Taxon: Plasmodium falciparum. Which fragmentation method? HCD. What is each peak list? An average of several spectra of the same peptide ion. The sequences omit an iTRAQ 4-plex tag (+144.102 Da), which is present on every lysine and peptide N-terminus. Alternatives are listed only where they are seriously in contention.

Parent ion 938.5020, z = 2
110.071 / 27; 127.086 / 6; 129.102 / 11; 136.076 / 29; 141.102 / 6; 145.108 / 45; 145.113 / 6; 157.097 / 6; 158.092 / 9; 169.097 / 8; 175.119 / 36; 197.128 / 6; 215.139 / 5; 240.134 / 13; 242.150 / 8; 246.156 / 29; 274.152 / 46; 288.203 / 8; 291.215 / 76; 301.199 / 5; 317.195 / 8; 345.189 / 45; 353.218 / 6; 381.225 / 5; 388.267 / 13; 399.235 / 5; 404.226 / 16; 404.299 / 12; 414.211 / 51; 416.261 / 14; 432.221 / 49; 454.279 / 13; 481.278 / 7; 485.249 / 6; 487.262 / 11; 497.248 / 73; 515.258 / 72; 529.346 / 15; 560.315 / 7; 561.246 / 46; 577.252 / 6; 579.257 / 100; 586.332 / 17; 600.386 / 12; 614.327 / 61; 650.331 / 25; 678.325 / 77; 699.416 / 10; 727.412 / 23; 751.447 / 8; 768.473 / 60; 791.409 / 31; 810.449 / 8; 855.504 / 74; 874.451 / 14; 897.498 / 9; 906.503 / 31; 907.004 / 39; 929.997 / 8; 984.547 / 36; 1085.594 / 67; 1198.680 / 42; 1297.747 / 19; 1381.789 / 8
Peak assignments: 141.102 is PA-CO internal | 145.108 is intact tag | 158.092 is y1-NH3 | 169.097 is PA internal | 175.119 is y1 | 197.128 is IT-H2O internal | 215.139 is IT internal | 240.134 is PAA internal | 242.150 is LQ internal | 246.156 is a1 | 274.152 is b1 | 288.203 is y2 | 317.195 is a2 | 345.189 is b2 | 353.218 is PAAL internal | 399.235 is y3-NH3 | 404.226 is a3 | 414.211 is b3-H2O | 416.261 is y3 | 432.221 is b3 | 481.278 is PAALQ internal | 515.258 is b4-CH4SO | 529.346 is y4 | 561.246 is b4-H2O | 579.257 is b4 | 600.386 is y5 | 614.327 is b5-CH4SO | 650.331 is a5 | 678.325 is b5 | 727.412 is b6-CH4SO | 751.447 is y7-NH3 | 768.473 is y7 | 791.409 is b6 | 855.504 is y8 | 874.451 is b7-H2O | 906.503 is parent-CH4SO++ | 907.004 is parent-CH4SO++ M+1 | 929.997 is parent-NH3++ | 984.547 is y9 | 1085.594 is y10 | 1198.680 is y11 | 1297.747 is y12
Leading candidate: EASM[Oxidation]VITESPAALQLR
Probability correct: 99%
Also possible: none
Molecular formula: C77[13C]3H138N21[15N]O27S; Theoretical neutral mass: 1874.9893 Da; Share of listed intensity explained: 78%